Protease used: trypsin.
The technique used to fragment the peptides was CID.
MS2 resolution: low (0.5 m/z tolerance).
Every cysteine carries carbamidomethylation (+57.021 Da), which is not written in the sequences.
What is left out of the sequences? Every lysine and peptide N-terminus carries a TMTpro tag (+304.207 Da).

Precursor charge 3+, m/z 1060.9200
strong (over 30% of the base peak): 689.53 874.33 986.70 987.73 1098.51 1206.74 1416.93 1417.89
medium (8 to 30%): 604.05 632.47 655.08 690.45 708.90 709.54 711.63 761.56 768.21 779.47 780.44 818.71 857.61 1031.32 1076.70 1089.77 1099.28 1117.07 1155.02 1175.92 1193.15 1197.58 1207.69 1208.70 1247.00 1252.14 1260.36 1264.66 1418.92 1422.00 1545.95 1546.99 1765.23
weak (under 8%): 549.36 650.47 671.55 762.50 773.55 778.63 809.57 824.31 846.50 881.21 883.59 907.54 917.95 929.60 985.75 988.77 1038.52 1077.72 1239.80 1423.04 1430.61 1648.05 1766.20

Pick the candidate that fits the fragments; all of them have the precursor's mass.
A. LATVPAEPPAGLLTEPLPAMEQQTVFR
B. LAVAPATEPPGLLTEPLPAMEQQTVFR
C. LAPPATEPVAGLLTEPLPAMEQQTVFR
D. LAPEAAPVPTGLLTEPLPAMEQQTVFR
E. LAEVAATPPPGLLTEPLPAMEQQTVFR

LATVPAEPPAGLLTEPLPAMEQQTVFR (A).

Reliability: high
Peak assignments: y10++ 604.05, y5-H2O 632.47, y5 650.47, b11++ 655.08, b4-H2O 671.55, b4 689.53, b4 isotope 690.45, b12++ 711.63, y6-NH3 761.56, y6-NH3 isotope 762.50, b13++ 768.21, y13++ 773.55, y6 778.63, b14-H2O++ 809.57, b14++ 818.71, y14++ 824.31, b6 857.61, b15-H2O++ 874.33, y7 907.54, b7 986.70, b7 isotope 987.73, y8 1038.52, y20++ 1098.51, y10 1206.74, y10 isotope 1207.69, y23++ 1247.00, y12 1416.93, y12 isotope 1417.89, b12 1422.00, b12 isotope 1423.04, b25++ 1430.61, y13 1545.95, y13 isotope 1546.99, b15 1765.23, b15 isotope 1766.20